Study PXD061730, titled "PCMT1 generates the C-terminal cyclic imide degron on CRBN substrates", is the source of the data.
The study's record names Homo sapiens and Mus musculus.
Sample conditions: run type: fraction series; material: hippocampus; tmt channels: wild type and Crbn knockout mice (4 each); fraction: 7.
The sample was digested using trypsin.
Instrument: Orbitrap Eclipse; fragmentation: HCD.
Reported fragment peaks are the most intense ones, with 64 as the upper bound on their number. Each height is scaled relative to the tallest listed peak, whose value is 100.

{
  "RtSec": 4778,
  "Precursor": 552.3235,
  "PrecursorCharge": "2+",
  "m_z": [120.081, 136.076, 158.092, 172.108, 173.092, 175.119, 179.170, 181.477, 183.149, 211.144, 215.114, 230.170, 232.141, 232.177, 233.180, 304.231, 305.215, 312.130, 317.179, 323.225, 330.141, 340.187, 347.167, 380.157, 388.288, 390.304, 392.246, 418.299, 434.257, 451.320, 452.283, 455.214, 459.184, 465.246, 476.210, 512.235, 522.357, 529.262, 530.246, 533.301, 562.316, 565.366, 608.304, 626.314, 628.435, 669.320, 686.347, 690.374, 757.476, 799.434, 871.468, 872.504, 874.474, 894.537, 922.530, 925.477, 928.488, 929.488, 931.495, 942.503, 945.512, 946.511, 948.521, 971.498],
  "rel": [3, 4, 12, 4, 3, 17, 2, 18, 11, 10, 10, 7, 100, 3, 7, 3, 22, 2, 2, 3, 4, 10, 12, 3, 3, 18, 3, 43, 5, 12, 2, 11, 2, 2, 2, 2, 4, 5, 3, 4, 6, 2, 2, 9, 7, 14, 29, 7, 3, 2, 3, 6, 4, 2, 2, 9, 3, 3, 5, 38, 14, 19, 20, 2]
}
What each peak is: 158.092: y1-NH3, 175.119: y1, 183.149: PL-CO internal, 211.144: PL internal, 215.114: y2-NH3, 232.141: y2, 305.215: tag ion, 330.141: y3-NH3, 340.187: PLE internal, 347.167: y3, 390.304: a1, 418.299: b1, 455.214: PLEN(+0.98) internal, 459.184: y4-NH3, 476.210: y4, 512.235: PLEN(+0.98)G internal, 628.435: b3, 669.320: y6-NH3, 686.347: y6, 757.476: b4, 872.504: b5
Interpretation: (+304.21)-LPLEN(+0.98)GR
Posterior probability: 99%
Other possibilities: none
PTMs: a TMTpro tag on the N-terminus and deamidation on N5
Formula: C42[13C]7H83N11[15N]2O15
Share of listed intensity explained: 57%
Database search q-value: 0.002
Observed mass: 1102.632 Da
Stretches of unproven order: P2-L3